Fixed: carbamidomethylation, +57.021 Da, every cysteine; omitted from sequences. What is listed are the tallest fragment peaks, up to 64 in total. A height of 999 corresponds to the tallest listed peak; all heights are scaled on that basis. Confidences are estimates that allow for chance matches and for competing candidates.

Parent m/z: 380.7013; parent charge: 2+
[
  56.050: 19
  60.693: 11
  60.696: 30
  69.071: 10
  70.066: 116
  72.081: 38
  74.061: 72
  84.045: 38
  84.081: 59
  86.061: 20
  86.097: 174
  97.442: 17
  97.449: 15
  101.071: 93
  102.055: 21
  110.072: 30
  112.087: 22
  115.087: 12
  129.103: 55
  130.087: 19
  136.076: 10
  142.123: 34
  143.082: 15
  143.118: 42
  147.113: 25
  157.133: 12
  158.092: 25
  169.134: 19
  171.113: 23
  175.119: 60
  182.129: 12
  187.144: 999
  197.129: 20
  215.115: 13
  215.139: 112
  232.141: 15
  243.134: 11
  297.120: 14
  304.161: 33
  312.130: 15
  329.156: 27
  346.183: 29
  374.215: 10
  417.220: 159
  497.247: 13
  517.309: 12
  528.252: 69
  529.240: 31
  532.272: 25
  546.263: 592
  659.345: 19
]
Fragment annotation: 175.119 (y1+); 232.141 (y2+); 346.183 (y3+); 417.220 (y4+); 546.263 (y5+); 659.345 (y6+); 215.139 (b2+); 158.092 (y1-NH3+); 215.115 (y2-NH3+); 329.156 (y3-NH3+); 528.252 (y5-H2O+); 529.240 (y5-NH3+); 197.129 (b2-H2O+); 74.061 (a1+); 187.144 (a2+); 243.134 (int. IE); 84.045 (immonium E-H2O); 86.097 (immonium L/I); 102.055 (immonium E); 112.087 (immonium R-NH3)
Best hit: TIEANGR, probability 0.99
PTMs: none | Mass error: +0.7 ppm | Share of listed intensity explained: 74% | Bonds covered: 6 of 6 | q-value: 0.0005 | Taxon: Mus musculus | Stretches of unproven order: none

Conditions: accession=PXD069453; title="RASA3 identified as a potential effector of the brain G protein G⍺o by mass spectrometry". The biological material was derived from Mus musculus. Whole brain lysate pretreated with GDP or GTPγS; anti-Gαo or control IgG crosslinked-bead IP; short SDS-PAGE gel plug, in-gel trypsin digestion; nanoACQUITY UPLC C18, Q Exactive Plus DDA HCD. Conditions of this sample: material: whole brain lysate immunoprecipitate; treatment: anti-Gαo IP, GTPγS; dose: 100 µM nucleotide; extract: gel plug in-gel tryptic digest. The digestion used trypsin. The peptide ions were fragmented by HCD; the mass spectrometer was Q Exactive Plus.